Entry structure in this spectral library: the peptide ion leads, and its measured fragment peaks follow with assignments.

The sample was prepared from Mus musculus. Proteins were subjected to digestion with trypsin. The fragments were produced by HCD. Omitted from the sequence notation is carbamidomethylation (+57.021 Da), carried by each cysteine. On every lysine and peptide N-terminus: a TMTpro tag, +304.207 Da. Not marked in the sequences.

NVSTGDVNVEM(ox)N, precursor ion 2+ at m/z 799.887
167.081; 14
186.124; 11
188.066; 12
195.076; 27
196.060; 8
200.103; 7
213.087; 9
214.118; 19
216.098; 25 y2-64
229.118; 8
245.059; 8
259.075; 57
262.085; 12 y2-18
263.070; 12 y2-17
274.103; 10 TGD internal
277.085; 15
280.096; 72 y2
327.129; 16
343.161; 7 NVE internal
391.128; 24 y3-18
409.138; 14 y3
419.257; 29 b1
448.239; 10
457.243; 17
489.766; 7
490.331; 9 a2
492.762; 36
518.326; 36 b2
542.297; 16
561.330; 7
577.815; 9
587.809; 6
595.821; 5
596.322; 25
605.357; 31 b3
635.328; 46
652.330; 7
691.870; 8
698.390; 8
706.405; 17 b4
763.429; 9 b5
768.388; 10
878.454; 84 b6
879.456; 100
913.480; 5
949.526; 6 a7
977.521; 32 b7
978.524; 48
984.522; 6
1064.574; 8
1074.541; 7 b8-17
1075.540; 8 b8-17+i
1083.587; 6
1091.565; 47 b8
1092.567; 96
1093.555; 10
1147.652; 6
1163.642; 13
1190.634; 17 b9
1191.635; 51
1269.652; 6
1303.653; 6
1319.673; 8 b10
1320.679; 33
Certainty: high, 99%